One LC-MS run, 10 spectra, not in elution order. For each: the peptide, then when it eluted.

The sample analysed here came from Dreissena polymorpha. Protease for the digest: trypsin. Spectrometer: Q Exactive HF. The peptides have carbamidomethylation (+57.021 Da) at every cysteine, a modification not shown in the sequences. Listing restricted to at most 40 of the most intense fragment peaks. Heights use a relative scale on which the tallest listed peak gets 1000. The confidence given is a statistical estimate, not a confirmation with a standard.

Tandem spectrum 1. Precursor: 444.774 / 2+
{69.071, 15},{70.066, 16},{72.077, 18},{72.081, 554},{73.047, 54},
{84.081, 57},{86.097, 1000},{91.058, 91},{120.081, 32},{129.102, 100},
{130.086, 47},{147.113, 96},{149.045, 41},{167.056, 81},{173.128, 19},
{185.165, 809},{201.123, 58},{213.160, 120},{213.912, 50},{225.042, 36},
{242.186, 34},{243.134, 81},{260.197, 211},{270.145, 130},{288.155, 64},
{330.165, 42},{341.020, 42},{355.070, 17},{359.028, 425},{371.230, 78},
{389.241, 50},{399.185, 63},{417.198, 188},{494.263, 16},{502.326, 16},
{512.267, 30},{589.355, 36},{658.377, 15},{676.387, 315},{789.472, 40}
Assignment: VISSIELK
Match confidence: almost certain, 99%
Other contenders: none in contention
Identified fragments: {"y(1)": 147.113, "y(2)": 260.197, "y(3)": 389.241, "y(4)": 502.326, "y(5)": 589.355, "y(6)": 676.387, "y(7)": 789.472, "b(2)": 213.160, "y(1)-H2O": 129.102, "y(1)-NH3": 130.086, "y(2)-H2O": 242.186, "y(3)-H2O": 371.230, "y(6)-H2O": 658.377, "a(2)": 185.165, "int(IS-CO)": 173.128, "int(IS)": 201.123, "int(IE)": 243.134, "int(ISS-H2O)": 270.145, "int(ISS)": 288.155, "int(SIE)": 330.165, "int(SSIE)": 417.198, "imm V": 72.081, "imm K-NH3": 84.081, "imm L/I": 86.097}
RT: 43.8 min

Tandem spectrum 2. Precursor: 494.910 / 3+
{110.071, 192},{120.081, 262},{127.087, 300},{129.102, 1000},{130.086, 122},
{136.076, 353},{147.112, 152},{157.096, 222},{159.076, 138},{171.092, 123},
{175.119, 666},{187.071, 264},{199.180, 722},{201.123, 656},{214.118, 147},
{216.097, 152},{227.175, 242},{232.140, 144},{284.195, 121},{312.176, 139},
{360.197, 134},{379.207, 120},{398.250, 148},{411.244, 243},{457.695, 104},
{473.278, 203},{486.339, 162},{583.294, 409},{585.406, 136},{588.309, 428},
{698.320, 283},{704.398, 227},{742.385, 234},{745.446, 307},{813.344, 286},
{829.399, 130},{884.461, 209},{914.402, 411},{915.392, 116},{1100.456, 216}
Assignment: LLGVGETDDGDVHR
Match confidence: almost certain, 99%
Other contenders: none in contention
Identified fragments: {"y(1)": 175.119, "y(2)": 312.176, "y(3)": 411.244, "y(5)": 583.294, "y(6)": 698.320, "y(7)": 813.344, "y(8)": 914.402, "y(8)²⁺": 457.695, "y(10)": 1100.456, "b(2)": 227.175, "b(3)": 284.195, "a(2)": 199.180, "int(GVG)": 214.118, "imm H": 110.071}
RT: 39.3 min

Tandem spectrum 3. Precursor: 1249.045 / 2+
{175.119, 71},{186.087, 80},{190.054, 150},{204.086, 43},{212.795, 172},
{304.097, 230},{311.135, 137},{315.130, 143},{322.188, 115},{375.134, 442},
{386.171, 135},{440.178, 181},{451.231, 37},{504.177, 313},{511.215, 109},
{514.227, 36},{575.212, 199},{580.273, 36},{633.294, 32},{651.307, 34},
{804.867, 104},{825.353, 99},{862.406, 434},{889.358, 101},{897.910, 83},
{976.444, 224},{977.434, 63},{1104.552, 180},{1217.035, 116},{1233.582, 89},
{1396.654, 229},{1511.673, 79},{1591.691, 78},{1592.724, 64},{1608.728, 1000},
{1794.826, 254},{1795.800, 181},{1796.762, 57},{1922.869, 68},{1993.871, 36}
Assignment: (ac)-M(ox)NAEAQWPDYEKNPNAEEFR
Match confidence: almost certain, 99%
Other contenders: none in contention
Identified fragments: {"y(1)": 175.119, "y(2)": 322.188, "y(3)": 451.231, "y(4)": 580.273, "y(5)": 651.307, "y(7)": 862.406, "y(8)": 976.444, "y(9)": 1104.552, "y(10)": 1233.582, "y(11)": 1396.654, "y(12)": 1511.673, "y(13)": 1608.728, "y(13)²⁺": 804.867, "y(14)": 1794.826, "y(14)²⁺": 897.910, "y(15)": 1922.869, "b(1)": 190.054, "b(2)": 304.097, "b(3)": 375.134, "b(4)": 504.177, "b(5)": 575.212, "b(7)": 889.358, "y(5)-H2O": 633.294, "y(13)-NH3": 1591.691, "b(3)-CH4SO": 311.135, "b(4)-CH4SO": 440.178, "b(5)-CH4SO": 511.215, "b(7)-CH4SO": 825.353, "precursor-CH4SO²⁺": 1217.035, "int(NA)": 186.087, "int(NAE)": 315.130}
RT: 60.6 min

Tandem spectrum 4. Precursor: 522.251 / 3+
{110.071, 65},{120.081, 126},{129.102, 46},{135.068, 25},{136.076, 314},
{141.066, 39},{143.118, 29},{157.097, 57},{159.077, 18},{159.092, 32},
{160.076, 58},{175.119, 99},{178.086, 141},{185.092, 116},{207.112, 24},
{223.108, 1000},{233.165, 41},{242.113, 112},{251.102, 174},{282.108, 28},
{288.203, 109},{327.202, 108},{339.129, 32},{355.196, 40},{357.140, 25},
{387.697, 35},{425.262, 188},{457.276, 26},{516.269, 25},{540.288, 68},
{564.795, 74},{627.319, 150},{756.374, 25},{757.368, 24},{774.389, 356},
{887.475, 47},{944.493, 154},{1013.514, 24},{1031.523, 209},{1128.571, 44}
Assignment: SYADPSGIFSDHIR
Match confidence: almost certain, 99%
Other contenders: none in contention
Identified fragments: {"y(1)": 175.119, "y(2)": 288.203, "y(3)": 425.262, "y(4)": 540.288, "y(5)": 627.319, "y(6)": 774.389, "y(6)²⁺": 387.697, "y(7)": 887.475, "y(8)": 944.493, "y(9)": 1031.523, "y(9)²⁺": 516.269, "y(10)": 1128.571, "y(10)²⁺": 564.795, "b(2)": 251.102, "y(6)-H2O": 756.374, "y(6)-NH3": 757.368, "y(9)-H2O": 1013.514, "a(2)": 223.108, "int(PS-CO)": 157.097, "int(PS)": 185.092, "int(PSG)": 242.113, "int(PSGI)": 355.196, "int(DPSG)": 357.140, "imm H": 110.071, "imm F": 120.081, "imm Y": 136.076}
RT: 57.5 min

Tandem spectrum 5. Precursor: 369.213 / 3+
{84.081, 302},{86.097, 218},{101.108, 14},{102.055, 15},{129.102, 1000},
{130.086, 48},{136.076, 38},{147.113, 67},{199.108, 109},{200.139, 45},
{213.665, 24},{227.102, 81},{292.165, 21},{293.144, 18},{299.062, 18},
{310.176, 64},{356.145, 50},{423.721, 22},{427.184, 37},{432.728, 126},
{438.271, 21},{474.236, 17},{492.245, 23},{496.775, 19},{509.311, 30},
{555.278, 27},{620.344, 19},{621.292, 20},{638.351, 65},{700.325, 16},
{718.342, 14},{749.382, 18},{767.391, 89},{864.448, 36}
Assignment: IKPEEAKYK
Match confidence: almost certain, 99%
Other contenders: none in contention
Identified fragments: {"y(1)": 147.113, "y(2)": 310.176, "y(3)": 438.271, "y(4)": 509.311, "y(5)": 638.351, "y(6)": 767.391, "y(7)": 864.448, "y(7)²⁺": 432.728, "y(8)²⁺": 496.775, "y(1)-H2O": 129.102, "y(1)-NH3": 130.086, "y(2)-H2O": 292.165, "y(5)-H2O": 620.344, "y(6)-H2O": 749.382, "y(7)-H2O²⁺": 423.721, "int(PEE)": 356.145, "int(PEEA)": 427.184, "int(EAKY)": 492.245, "int(PEEAK)": 555.278, "int(PEEAKY)": 718.342, "imm K-NH3": 84.081, "imm L/I": 86.097, "imm K": 101.108, "imm E": 102.055, "imm Y": 136.076}
RT: 12.2 min

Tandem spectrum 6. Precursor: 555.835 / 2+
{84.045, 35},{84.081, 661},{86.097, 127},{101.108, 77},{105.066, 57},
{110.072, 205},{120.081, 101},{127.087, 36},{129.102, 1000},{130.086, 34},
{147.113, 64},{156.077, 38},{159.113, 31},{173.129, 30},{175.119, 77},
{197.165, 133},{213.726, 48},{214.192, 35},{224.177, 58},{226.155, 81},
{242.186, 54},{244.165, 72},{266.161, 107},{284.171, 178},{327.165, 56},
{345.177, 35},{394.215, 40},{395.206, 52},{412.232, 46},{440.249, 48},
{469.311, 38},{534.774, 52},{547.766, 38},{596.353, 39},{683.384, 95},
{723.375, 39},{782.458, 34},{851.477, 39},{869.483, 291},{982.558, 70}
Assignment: KISVSALQHK
Match confidence: almost certain, 99%
Other contenders: none in contention
Identified fragments: {"y(1)": 147.113, "y(2)": 284.171, "y(3)": 412.232, "y(5)": 596.353, "y(6)": 683.384, "y(7)": 782.458, "y(8)": 869.483, "y(9)": 982.558, "b(2)": 242.186, "y(1)-H2O": 129.102, "y(1)-NH3": 130.086, "y(2)-H2O": 266.161, "y(3)-NH3": 395.206, "y(8)-H2O": 851.477, "b(2)-H2O": 224.177, "a(1)": 101.108, "a(2)": 214.192, "int(SVSA)": 345.177, "imm Q-NH3": 84.045, "imm K-NH3": 84.081, "imm L/I": 86.097, "imm H": 110.072}
RT: 20.8 min

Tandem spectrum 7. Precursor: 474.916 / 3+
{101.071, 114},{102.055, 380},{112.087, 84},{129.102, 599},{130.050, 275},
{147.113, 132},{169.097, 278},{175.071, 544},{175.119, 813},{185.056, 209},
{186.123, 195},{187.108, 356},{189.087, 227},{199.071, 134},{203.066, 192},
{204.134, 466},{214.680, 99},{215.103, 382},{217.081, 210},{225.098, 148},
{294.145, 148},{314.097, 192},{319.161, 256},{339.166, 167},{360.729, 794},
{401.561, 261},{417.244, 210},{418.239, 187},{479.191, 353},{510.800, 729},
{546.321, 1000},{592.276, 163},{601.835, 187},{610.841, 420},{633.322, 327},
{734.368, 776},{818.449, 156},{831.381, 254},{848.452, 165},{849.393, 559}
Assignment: DSEAGKDLLYRR
Match confidence: almost certain, 99%
Other contenders: none in contention
Identified fragments: {"y(1)": 175.119, "y(5)²⁺": 360.729, "y(6)²⁺": 418.239, "y(8)²⁺": 510.800, "y(9)²⁺": 546.321, "y(10)²⁺": 610.841, "b(2)": 203.066, "y(6)-NH3": 818.449, "y(10)-H2O²⁺": 601.835, "b(2)-H2O": 185.056, "b(3)-H2O": 314.097, "a(2)": 175.071, "int(GK)": 186.123, "int(SE-CO)": 189.087, "int(SE-H2O)": 199.071, "int(SE)": 217.081, "imm E": 102.055, "imm R-NH3": 112.087}
RT: 30.1 min

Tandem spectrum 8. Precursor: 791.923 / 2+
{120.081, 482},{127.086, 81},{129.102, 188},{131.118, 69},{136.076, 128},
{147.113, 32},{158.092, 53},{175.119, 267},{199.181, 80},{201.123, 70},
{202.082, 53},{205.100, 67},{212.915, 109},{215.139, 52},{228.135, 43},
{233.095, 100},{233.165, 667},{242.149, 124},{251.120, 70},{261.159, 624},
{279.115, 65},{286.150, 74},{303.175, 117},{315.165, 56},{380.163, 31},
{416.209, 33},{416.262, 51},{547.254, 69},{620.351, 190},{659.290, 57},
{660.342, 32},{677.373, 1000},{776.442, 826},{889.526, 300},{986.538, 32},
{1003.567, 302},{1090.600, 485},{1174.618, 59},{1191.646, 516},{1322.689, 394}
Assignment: IFMTSNLVGGFIQR
Match confidence: almost certain, 99%
Other contenders: none in contention
Identified fragments: {"y(1)": 175.119, "y(2)": 303.175, "y(3)": 416.262, "y(5)": 620.351, "y(6)": 677.373, "y(7)": 776.442, "y(8)": 889.526, "y(9)": 1003.567, "y(10)": 1090.600, "y(11)": 1191.646, "y(12)": 1322.689, "b(2)": 261.159, "y(1)-NH3": 158.092, "y(2)-NH3": 286.150, "y(6)-NH3": 660.342, "y(9)-NH3": 986.538, "y(11)-NH3": 1174.618, "a(2)": 233.165, "int(SN)": 202.082, "int(MT-CO)": 205.100, "int(NL)": 228.135, "int(MT)": 233.095, "int(IQ)": 242.149, "int(FM-CO)": 251.120, "int(FM)": 279.115, "int(SNL)": 315.165, "int(FMT)": 380.163, "imm F": 120.081}
RT: 78.1 min

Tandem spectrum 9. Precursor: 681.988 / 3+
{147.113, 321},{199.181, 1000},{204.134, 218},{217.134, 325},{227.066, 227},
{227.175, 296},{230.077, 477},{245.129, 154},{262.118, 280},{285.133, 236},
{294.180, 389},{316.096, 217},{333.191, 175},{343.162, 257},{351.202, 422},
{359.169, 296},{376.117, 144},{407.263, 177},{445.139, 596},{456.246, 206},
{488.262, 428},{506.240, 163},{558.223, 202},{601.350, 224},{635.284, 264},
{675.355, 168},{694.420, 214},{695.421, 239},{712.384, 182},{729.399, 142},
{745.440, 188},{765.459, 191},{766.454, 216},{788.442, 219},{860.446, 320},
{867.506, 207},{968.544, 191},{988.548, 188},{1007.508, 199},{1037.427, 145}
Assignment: IPFNFECEFMQLHFGK
Match confidence: almost certain, 99%
Other contenders: none in contention
Identified fragments: {"y(1)": 147.113, "y(2)": 204.134, "y(3)": 351.202, "y(4)": 488.262, "y(5)": 601.350, "y(6)": 729.399, "y(7)": 860.446, "y(8)": 1007.508, "y(3)-H2O": 333.191, "y(6)-NH3": 712.384, "int(PFN)": 359.169, "int(PFNF)": 506.240, "int(PFNFE)": 635.284}
RT: 80.4 min

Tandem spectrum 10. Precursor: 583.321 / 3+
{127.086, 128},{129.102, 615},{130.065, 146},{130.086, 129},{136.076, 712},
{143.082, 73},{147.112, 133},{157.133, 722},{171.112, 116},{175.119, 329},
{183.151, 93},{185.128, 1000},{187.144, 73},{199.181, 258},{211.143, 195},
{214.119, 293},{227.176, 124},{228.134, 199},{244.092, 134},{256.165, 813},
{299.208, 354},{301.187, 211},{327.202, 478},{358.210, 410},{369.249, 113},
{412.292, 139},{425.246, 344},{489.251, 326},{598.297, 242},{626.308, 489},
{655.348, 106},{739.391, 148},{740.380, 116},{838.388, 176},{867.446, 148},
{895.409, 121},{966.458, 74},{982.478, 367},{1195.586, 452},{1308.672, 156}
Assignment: LAAAILGGVDQIHMGPGK
Match confidence: almost certain, 99%
Other contenders: none in contention
Identified fragments: {"y(1)": 147.112, "y(3)": 301.187, "y(4)": 358.210, "y(5)": 489.251, "y(6)": 626.308, "y(7)": 739.391, "y(8)": 867.446, "y(9)": 982.478, "y(12)": 1195.586, "y(12)²⁺": 598.297, "y(13)": 1308.672, "b(2)": 185.128, "b(3)": 256.165, "b(4)": 327.202, "y(1)-H2O": 129.102, "y(1)-NH3": 130.086, "a(2)": 157.133, "a(4)": 299.208, "int(AA)": 143.082, "int(LG)": 171.112, "int(IL-CO)": 199.181, "int(AAA)": 214.119, "int(IL)": 227.176, "int(LGG)": 228.134, "int(DQ)": 244.092, "int(AAIL)": 369.249}
RT: 65.0 min